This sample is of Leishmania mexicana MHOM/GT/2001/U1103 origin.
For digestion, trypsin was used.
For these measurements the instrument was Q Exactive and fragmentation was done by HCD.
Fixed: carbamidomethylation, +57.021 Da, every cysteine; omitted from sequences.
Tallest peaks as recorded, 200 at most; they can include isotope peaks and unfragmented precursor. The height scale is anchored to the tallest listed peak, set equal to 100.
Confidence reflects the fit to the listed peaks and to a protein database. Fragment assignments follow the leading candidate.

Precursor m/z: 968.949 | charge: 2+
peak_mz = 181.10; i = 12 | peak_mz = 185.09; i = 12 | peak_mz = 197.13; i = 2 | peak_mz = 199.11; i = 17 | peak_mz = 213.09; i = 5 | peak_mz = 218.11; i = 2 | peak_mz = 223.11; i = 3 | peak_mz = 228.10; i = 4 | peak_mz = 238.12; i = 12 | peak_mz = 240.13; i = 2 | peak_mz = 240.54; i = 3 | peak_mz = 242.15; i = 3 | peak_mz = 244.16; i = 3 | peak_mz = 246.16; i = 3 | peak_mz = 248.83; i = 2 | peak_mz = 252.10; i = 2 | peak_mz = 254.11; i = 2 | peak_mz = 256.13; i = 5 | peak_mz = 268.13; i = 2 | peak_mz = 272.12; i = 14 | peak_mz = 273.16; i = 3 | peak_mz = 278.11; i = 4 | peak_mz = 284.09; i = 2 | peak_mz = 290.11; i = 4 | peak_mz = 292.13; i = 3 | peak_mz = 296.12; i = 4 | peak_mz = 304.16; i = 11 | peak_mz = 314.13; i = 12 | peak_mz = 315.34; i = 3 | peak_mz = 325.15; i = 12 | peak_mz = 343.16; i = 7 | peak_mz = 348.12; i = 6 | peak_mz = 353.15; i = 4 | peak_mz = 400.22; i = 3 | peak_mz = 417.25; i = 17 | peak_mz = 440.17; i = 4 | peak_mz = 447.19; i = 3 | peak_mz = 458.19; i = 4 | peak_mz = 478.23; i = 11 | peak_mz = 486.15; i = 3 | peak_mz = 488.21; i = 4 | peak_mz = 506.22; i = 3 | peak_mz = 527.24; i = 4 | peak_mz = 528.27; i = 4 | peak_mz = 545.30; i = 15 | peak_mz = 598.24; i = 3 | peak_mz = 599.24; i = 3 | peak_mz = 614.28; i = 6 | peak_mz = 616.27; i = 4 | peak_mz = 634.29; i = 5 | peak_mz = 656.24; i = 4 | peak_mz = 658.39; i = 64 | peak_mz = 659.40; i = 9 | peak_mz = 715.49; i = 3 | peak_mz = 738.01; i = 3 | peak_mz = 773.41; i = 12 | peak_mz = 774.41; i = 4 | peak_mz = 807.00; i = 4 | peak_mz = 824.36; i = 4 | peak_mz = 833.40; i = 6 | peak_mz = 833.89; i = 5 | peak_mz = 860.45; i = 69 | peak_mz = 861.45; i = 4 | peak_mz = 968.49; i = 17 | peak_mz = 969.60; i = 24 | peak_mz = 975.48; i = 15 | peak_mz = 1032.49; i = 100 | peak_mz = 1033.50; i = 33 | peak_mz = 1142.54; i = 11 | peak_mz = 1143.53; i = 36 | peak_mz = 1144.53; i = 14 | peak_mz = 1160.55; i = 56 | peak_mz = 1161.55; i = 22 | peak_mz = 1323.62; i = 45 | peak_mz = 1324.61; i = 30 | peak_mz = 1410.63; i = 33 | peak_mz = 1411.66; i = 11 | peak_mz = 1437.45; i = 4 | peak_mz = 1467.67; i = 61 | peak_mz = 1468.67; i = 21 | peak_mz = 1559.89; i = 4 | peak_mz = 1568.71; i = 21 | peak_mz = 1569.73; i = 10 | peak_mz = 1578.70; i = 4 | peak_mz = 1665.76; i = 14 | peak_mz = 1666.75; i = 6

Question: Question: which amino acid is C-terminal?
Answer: The residue is arginine (R).

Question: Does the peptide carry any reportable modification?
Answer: No, none to report.

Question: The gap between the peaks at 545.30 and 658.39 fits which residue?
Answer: The interval measures 113.09 and matches leucine or isoleucine (L/I), residue mass 113.08.

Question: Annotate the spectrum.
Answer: {"304.16": "y2 +ER", "417.25": "y3 +L", "545.30": "y4 +Q", "658.39": "y5 +L", "773.41": "y6 +D", "860.45": "y7 +S", "975.48": "y8 +D", "1032.49": "y9 +G", "1160.55": "y10 +Q", "1323.62": "y11 +Y", "1410.63": "y12 +S", "1467.67": "y13 +G", "1568.71": "y14 +T", "1665.76": "y15 +P", "833.40": "y15++", "272.12": "b3 +GVD", "527.24": "b6 +PTG", "614.28": "b7 +S", "400.22": "y3-NH3", "528.27": "y4-NH3", "1142.54": "y10-H2O", "1143.53": "y10-NH3", "254.11": "b3-H2O", "181.10": "internal PT-H2O", "185.09": "internal DP-CO", "199.11": "internal PT", "213.09": "internal DP", "238.12": "internal PTG-H2O", "242.15": "internal LQ", "256.13": "internal PTG", "292.13": "internal YQ", "296.12": "internal DPT-H2O", "314.13": "internal DPT", "343.16": "internal PTGS", "506.22": "internal PTGSY", "634.29": "internal PTGSYQ", "659.40": "y5 isotope", "774.41": "y6 isotope", "833.89": "y15++ isotope", "861.45": "y7 isotope", "1033.50": "y9 isotope", "1144.53": "y10-NH3 isotope", "1161.55": "y10 isotope", "1468.67": "y13 isotope"}

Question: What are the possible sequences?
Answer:
1. GVDPTGSYQGDSDLQLER	99%

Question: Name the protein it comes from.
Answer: Tubulin beta chain (LMXM_32_0794, E9B3R4), residues 79 to 96; the same sequence is also encoded elsewhere (other genes: 1).

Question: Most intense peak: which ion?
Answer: m/z 1032.49 is due to y9, that is, the last 9 residues (GDSDLQLER), charge 1+.